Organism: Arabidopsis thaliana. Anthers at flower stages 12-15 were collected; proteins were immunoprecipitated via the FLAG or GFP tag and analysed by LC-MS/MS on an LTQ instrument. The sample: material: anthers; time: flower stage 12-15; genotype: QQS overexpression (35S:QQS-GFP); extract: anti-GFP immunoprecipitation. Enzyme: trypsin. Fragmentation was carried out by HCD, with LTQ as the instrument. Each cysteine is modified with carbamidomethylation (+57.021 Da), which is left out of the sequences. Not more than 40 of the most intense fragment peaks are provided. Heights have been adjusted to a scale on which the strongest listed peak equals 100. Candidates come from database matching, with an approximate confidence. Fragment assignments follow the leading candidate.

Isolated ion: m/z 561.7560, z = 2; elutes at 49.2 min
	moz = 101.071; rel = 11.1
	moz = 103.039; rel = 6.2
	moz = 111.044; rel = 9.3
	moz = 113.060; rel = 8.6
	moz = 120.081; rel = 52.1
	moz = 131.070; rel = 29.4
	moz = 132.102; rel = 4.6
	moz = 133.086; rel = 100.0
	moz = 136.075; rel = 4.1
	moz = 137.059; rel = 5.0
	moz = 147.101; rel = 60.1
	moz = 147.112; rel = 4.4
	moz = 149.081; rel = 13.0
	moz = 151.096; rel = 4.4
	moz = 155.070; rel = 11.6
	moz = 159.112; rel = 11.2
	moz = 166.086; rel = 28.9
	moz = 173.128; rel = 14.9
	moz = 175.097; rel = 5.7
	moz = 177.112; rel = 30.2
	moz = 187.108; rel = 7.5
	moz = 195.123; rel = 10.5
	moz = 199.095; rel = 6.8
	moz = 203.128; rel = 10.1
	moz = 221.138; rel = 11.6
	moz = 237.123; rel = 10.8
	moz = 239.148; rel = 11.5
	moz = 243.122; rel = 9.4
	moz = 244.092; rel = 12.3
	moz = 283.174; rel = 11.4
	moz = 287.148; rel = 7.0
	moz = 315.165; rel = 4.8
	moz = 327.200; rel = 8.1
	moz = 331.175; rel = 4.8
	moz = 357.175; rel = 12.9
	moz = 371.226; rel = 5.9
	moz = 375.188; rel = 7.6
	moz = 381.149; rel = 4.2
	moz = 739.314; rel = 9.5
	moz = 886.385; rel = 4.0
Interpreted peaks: 166.09 -> y1 +F | 237.12 -> y2 +A | 381.15 -> b3 +EHN | 739.31 -> b7 | 886.39 -> b8 +F | 120.08 -> F immonium
Candidates, best first:
1) EHNMLGGFAF (favoured, 65%)
2) none of these (outside chance, 35%)
Measured neutral mass: 1121.497 Da